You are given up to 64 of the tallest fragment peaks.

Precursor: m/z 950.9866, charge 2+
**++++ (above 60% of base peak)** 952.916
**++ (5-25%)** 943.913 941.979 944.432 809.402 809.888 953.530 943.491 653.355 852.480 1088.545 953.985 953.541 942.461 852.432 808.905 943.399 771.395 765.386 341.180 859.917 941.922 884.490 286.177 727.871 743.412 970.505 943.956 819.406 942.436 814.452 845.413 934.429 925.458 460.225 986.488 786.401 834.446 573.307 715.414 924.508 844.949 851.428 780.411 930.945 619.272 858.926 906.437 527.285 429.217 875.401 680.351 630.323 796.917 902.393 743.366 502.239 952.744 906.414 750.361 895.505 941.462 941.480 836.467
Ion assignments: y6 = 771.395 | y8 +TN = 986.488 | b5 = 460.225 | b6 +I = 573.307 | b7 +G = 630.323 | b8 +L = 743.412 | b9 +A = 814.452 | y4-H2O = 527.285 | a8 = 715.414 | precursor-H2O 2+ = 941.979
Best hit: AGMTVIGLATTNPEEQIR (strong)
Matched intensity: 13% | Species: Phocaeicola dorei | Neutral mass: 1899.959 Da | Order not shown by the fragments: A1-V5, T11-N12, P13-R18

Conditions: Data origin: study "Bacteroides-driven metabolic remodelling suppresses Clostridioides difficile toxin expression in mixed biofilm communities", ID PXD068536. The biological source of the sample is Phocaeicola dorei CL02T00C15. Sample conditions: strain: CL02T00C15; medium: SAB+ broth. For digestion, trypsin was used. These spectra were measured on timsTOF Pro.